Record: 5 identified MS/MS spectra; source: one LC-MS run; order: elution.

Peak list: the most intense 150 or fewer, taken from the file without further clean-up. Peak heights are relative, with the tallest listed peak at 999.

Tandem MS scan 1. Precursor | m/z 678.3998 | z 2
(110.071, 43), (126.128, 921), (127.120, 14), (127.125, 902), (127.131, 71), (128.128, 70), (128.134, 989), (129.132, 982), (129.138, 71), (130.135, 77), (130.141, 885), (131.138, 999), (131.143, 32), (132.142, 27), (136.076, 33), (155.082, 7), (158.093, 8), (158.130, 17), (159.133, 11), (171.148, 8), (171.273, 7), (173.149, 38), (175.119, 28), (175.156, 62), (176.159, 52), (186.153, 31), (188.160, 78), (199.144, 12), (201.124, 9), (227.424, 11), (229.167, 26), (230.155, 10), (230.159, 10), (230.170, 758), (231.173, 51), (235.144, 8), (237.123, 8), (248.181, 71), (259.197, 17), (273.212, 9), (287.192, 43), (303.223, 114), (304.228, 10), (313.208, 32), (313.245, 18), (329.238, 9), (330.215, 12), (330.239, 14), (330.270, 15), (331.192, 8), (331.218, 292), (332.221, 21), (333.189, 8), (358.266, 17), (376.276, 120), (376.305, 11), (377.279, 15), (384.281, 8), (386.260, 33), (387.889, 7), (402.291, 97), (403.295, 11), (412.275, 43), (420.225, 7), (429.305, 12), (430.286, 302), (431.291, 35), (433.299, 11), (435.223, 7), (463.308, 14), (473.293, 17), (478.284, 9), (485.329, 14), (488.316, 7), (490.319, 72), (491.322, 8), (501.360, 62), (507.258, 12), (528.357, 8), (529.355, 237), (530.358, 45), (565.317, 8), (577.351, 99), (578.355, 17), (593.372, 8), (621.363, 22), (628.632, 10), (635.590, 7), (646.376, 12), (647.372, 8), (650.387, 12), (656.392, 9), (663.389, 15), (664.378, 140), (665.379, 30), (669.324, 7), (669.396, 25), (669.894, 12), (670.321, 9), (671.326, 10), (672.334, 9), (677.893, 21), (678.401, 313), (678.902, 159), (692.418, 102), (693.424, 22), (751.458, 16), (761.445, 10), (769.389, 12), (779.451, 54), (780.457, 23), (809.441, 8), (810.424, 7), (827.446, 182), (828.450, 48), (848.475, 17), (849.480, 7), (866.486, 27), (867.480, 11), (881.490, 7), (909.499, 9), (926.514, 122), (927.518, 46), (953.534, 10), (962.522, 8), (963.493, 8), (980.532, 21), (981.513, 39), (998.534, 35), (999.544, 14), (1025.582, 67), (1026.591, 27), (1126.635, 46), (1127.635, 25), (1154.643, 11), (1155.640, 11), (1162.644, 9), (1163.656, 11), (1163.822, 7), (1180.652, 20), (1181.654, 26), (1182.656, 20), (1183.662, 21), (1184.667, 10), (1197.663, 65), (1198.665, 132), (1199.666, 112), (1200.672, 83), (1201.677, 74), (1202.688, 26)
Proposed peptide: (tmt)-TVVYSSNK(tmt)
How sure: secure, 99%
Bonds covered: 7 of 7; Protein's organism: Homo sapiens
Fragment assignments: 126.128 is reporter ion, 127.120 is reporter ion, 127.125 is reporter ion, 127.131 is reporter ion, 128.128 is reporter ion, 128.134 is reporter ion, 129.132 is reporter ion, 129.138 is reporter ion, 130.135 is reporter ion, 130.141 is reporter ion, 131.138 is reporter ion, 131.143 is reporter ion, 132.142 is reporter ion isotope, 136.076 is imm. Y, 171.148 is internal-VV-CO, 199.144 is internal-VV, 230.170 is intact tag, 231.173 is intact tag isotope, 303.223 is a1, 304.228 is a1 isotope, 331.218 is b1, 332.221 is b1 isotope, 358.266 is y1-H2O, 376.276 is y1, 377.279 is y1 isotope, 402.291 is a2, 403.295 is a2 isotope, 412.275 is b2-H2O, 430.286 is b2, 431.291 is b2 isotope, 473.293 is y2-NH3, 490.319 is y2, 491.322 is y2 isotope, 501.360 is a3, 529.355 is b3, 530.358 is b3 isotope, 577.351 is y3, 578.355 is y3 isotope, 646.376 is y4-H2O, 664.378 is y4, 665.379 is y4 isotope, 669.396 is precursor-H2O++, 669.894 is precursor-H2O++ isotope, 678.401 is precursor++, 678.902 is precursor++ isotope, 692.418 is b4, 693.424 is b4 isotope, 751.458 is a5, 761.445 is b5-H2O, 779.451 is b5, 780.457 is b5 isotope, 809.441 is y5-H2O, 810.424 is y5-NH3, 827.446 is y5, 828.450 is y5 isotope, 848.475 is b6-H2O, 849.480 is b6-H2O isotope, 866.486 is b6, 926.514 is y6, 927.518 is y6 isotope, 962.522 is b7-H2O, 963.493 is b7-NH3, 980.532 is b7, 1025.582 is y7, 1026.591 is y7 isotope

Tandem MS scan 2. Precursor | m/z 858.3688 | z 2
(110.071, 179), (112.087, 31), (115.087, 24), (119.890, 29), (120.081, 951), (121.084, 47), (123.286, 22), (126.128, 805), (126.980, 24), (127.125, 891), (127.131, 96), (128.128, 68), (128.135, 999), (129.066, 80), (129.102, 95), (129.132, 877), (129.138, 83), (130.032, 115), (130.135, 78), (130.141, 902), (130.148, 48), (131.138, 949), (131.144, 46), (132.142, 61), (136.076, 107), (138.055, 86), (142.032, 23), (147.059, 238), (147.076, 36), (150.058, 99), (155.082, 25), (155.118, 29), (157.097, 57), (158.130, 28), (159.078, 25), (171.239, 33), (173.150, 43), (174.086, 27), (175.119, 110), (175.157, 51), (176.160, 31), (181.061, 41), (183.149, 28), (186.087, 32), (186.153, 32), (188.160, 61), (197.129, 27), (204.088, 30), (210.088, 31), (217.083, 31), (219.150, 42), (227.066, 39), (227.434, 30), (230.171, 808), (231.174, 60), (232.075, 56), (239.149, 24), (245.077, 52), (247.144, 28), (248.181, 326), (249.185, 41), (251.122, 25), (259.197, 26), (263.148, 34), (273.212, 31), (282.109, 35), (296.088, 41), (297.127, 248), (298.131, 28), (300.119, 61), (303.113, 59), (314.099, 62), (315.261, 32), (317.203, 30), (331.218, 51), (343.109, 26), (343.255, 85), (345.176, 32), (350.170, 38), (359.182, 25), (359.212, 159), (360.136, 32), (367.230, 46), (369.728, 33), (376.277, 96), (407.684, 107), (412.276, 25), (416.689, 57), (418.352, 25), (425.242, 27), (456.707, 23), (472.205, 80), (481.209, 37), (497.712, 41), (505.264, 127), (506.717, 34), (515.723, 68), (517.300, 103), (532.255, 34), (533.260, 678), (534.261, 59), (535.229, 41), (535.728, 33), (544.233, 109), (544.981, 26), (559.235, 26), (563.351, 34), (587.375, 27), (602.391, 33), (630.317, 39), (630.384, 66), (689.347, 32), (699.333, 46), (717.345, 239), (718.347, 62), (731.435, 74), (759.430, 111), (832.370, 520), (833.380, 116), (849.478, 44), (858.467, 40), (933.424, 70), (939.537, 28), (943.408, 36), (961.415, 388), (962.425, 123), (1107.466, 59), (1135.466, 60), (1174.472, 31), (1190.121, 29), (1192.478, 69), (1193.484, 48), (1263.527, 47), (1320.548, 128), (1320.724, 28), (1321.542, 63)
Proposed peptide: [+229.1629]-EC[+71.0371]PSDEC[+71.0371]GAGVFM
How sure: probable, 90%
Protein's organism: Homo sapiens
Fragment assignments: 120.081 is imm. F, 121.084 is imm. F isotope, 126.128 is reporter ion, 127.125 is reporter ion, 127.131 is reporter ion, 128.128 is reporter ion, 128.135 is reporter ion, 129.066 is internal-GA, 129.102 is internal-GV-CO, 129.132 is reporter ion, 129.138 is reporter ion, 130.135 is reporter ion, 130.141 is reporter ion, 130.148 is reporter ion, 131.138 is reporter ion, 131.144 is reporter ion, 132.142 is reporter ion isotope, 150.058 is y1, 157.097 is internal-GV, 186.087 is internal-GAG, 217.083 is internal-DE-CO, 219.150 is internal-VF-CO, 227.066 is internal-DE-H2O, 230.171 is intact tag, 231.174 is intact tag isotope, 232.075 is internal-C[+71.0371]G, 245.077 is internal-DE, 247.144 is internal-VF, 282.109 is internal-PSD-H2O, 297.127 is y2, 298.131 is y2 isotope, 300.119 is internal-PSD, 303.113 is internal-C[+71.0371]GA, 331.218 is a1, 359.212 is b1, 360.136 is internal-C[+71.0371]GAG, 505.264 is a2, 533.260 is b2, 534.261 is b2 isotope, 630.317 is b3, 689.347 is a4, 699.333 is b4-H2O, 717.345 is b4, 718.347 is b4 isotope, 832.370 is b5, 833.380 is b5 isotope, 933.424 is a6, 943.408 is b6-H2O, 961.415 is b6, 962.425 is b6 isotope, 1107.466 is a7, 1135.466 is b7, 1174.472 is b8-H2O, 1192.478 is b8, 1193.484 is b8 isotope, 1263.527 is b9, 1320.548 is b10, 1321.542 is b10 isotope

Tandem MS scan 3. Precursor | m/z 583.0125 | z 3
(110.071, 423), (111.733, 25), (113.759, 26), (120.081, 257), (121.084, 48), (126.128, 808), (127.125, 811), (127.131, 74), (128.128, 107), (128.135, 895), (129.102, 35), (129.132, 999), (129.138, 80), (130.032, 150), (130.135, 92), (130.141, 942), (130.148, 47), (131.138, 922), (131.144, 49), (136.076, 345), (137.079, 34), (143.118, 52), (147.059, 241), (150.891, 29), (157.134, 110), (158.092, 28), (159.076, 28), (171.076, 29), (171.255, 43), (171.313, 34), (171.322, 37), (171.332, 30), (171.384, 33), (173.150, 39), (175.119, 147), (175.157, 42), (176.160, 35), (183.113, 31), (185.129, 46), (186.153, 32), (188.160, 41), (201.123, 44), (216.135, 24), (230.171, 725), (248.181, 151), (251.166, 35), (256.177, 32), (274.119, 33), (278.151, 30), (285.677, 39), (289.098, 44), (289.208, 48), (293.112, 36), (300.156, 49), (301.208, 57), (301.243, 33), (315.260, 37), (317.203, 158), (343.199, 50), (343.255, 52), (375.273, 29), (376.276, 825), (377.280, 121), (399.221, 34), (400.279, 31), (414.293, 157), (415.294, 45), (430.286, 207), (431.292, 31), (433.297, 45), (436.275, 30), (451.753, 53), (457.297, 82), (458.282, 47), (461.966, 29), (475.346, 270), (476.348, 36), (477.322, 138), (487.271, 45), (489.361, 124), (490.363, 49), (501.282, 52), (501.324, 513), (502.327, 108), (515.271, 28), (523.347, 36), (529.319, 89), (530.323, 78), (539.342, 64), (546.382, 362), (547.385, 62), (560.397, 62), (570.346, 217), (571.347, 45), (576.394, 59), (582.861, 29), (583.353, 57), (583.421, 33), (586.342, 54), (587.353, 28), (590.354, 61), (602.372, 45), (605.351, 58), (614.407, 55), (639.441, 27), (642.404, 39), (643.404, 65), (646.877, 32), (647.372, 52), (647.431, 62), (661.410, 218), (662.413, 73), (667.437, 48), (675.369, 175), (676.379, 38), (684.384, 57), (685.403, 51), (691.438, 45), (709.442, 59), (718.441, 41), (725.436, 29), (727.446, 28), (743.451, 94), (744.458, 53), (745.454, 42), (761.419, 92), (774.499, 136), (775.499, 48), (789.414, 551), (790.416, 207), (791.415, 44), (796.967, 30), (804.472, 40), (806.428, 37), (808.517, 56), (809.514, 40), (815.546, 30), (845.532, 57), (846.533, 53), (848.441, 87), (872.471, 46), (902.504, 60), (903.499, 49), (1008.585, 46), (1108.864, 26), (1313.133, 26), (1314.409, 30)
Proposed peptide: [+229.1629]-SLAC[+71.0371]NIALDAVK[+229.1629]
How sure: probable, 90%
Protein's organism: Homo sapiens
Fragment assignments: 126.128 is reporter ion, 127.125 is reporter ion, 127.131 is reporter ion, 128.128 is reporter ion, 128.135 is reporter ion, 129.132 is reporter ion, 129.138 is reporter ion, 130.135 is reporter ion, 130.141 is reporter ion, 130.148 is reporter ion, 131.138 is reporter ion, 131.144 is reporter ion, 230.171 is intact tag, 289.208 is a1, 300.156 is internal-ALD, 317.203 is b1, 376.276 is y1, 377.280 is y1 isotope, 399.221 is internal-LDAV, 430.286 is b2, 431.292 is b2 isotope, 475.346 is y2, 476.348 is y2 isotope, 501.324 is b3, 502.327 is b3 isotope, 546.382 is y3, 547.385 is y3 isotope, 643.404 is y4-H2O, 647.372 is a4, 661.410 is y4, 662.413 is y4 isotope, 675.369 is b4, 676.379 is b4 isotope, 761.419 is a5, 774.499 is y5, 775.499 is y5 isotope, 789.414 is b5, 790.416 is b5 isotope, 791.415 is b5 2nd isotope, 845.532 is y6, 846.533 is y6 isotope, 902.504 is b6, 903.499 is b6 isotope

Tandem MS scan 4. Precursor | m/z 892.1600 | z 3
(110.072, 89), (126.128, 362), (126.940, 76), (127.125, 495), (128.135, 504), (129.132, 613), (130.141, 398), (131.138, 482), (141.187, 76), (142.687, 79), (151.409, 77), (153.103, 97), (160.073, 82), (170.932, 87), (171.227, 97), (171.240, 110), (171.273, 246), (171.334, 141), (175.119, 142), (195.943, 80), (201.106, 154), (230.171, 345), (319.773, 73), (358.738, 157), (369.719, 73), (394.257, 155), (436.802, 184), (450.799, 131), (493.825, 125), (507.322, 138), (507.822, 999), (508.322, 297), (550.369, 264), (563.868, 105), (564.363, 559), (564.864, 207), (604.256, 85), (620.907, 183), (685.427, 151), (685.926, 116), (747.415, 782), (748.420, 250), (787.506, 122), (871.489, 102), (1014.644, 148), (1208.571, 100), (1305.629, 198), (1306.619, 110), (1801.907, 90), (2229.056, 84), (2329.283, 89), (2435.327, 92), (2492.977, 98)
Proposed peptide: (tmt)-K(tmt)EAINLLEPMTNDPVNYVR
How sure: secure, 99%
Bonds covered: 10 of 18; Protein's organism: Homo sapiens
Fragment assignments: 126.128 is reporter ion, 127.125 is reporter ion, 128.135 is reporter ion, 129.132 is reporter ion, 130.141 is reporter ion, 131.138 is reporter ion, 175.119 is y1, 230.171 is intact tag, 358.738 is b2++, 394.257 is b3++, 450.799 is b4++, 507.822 is b5++, 508.322 is b5++ isotope, 564.363 is b6++, 564.864 is b6++ isotope, 620.907 is b7++, 685.427 is b8++, 685.926 is b8++ isotope, 747.415 is y6, 748.420 is y6 isotope, 787.506 is b3, 1014.644 is b5, 1208.571 is y10, 1305.629 is y11

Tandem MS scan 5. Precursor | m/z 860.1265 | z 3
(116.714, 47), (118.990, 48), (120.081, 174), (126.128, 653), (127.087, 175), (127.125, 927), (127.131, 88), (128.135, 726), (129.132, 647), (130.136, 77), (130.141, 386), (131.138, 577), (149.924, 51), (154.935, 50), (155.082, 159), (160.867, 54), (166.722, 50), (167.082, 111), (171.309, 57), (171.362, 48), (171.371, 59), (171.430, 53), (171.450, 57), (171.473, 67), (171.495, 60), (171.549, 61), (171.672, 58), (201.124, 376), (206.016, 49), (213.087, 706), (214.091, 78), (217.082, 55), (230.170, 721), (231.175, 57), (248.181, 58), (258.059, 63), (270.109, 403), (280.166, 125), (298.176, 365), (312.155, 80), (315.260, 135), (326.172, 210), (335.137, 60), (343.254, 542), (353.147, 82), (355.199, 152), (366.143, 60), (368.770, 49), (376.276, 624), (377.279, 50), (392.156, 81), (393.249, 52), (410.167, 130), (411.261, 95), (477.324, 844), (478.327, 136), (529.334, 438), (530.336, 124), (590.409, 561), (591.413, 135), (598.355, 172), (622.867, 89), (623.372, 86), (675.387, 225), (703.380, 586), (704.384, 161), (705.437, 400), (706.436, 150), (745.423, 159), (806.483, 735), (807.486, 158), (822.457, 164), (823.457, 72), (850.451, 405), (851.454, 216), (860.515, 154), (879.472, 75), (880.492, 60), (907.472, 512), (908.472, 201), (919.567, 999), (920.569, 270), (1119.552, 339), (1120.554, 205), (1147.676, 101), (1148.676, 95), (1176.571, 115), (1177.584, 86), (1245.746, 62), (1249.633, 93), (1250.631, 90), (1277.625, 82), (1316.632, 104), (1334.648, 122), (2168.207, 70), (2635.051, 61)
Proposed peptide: [+229.1629]-IWC[+71.0371]FGPDGTGPN[+0.9840]ILTDITK[+229.1629]
How sure: probable, 90%
Protein's organism: Homo sapiens
Fragment assignments: 120.081 is imm. F, 126.128 is reporter ion, 127.087 is internal-GP-CO, 127.125 is reporter ion, 127.131 is reporter ion, 128.135 is reporter ion, 129.132 is reporter ion, 130.136 is reporter ion, 130.141 is reporter ion, 131.138 is reporter ion, 155.082 is internal-GP, 213.087 is internal-PD, 214.091 is internal-PD isotope, 217.082 is internal-TD, 230.170 is intact tag, 231.175 is intact tag isotope, 270.109 is internal-GPD, 315.260 is a1, 326.172 is internal-PN[+0.9840]I, 343.254 is b1, 376.276 is y1, 377.279 is y1 isotope, 477.324 is y2, 478.327 is y2 isotope, 529.334 is b2, 530.336 is b2 isotope, 590.409 is y3, 591.413 is y3 isotope, 622.867 is y9++, 623.372 is y9++ isotope, 675.387 is a3, 703.380 is b3, 704.384 is b3 isotope, 705.437 is y4, 706.436 is y4 isotope, 806.483 is y5, 807.486 is y5 isotope, 822.457 is a4, 823.457 is a4 isotope, 850.451 is b4, 851.454 is b4 isotope, 879.472 is a5, 907.472 is b5, 908.472 is b5 isotope, 919.567 is y6, 920.569 is y6 isotope, 1119.552 is b7, 1120.554 is b7 isotope, 1147.676 is y8, 1148.676 is y8 isotope, 1176.571 is b8, 1177.584 is b8 isotope, 1249.633 is a9, 1250.631 is a9 isotope, 1277.625 is b9, 1316.632 is b10-H2O, 1334.648 is b10

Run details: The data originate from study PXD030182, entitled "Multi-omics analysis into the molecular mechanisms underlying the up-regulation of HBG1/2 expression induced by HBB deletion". Biological source: Homo sapiens. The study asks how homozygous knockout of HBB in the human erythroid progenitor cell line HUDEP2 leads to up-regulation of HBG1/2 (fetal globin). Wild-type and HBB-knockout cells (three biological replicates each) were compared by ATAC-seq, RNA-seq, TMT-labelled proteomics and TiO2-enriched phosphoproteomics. The sample: strain: HUDEP2; material: cells; mixed conditions: wild type and HBB knockout. Cleaved with trypsin. The instrument was LTQ Orbitrap, and the fragmentation method was HCD.